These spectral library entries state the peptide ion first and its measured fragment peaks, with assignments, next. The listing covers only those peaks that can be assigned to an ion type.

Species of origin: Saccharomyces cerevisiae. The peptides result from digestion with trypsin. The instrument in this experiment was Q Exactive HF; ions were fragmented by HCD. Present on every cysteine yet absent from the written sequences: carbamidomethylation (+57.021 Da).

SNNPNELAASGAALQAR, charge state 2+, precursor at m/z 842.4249
```text
[175.119,97] = y1
[202.083,243] = b2
[212.103,154] = internal-NP
[244.093,41] = internal-NE
[246.156,65] = y2
[299.099,69] = b3-NH3
[316.125,76] = b3
[341.146,300] = internal-PNE
[374.214,98] = y3
[454.229,182] = internal-PNEL
[487.300,76] = y4
[510.193,47] = b5-NH3
[558.338,107] = y5
[629.378,75] = y6
[656.260,65] = b6
[684.866,133] = y14²⁺
[686.396,335] = y7
[752.319,67] = b7-NH3
[769.351,61] = b7
[773.428,563] = y8
[823.360,41] = b8-NH3
[844.465,760] = y9
[915.502,999] = y10
[1028.586,485] = y11
[1139.617,45] = y12-H2O
[1157.627,195] = y12
[1271.669,100] = y13
[1368.725,281] = y14
```
Estimated probability: 0.99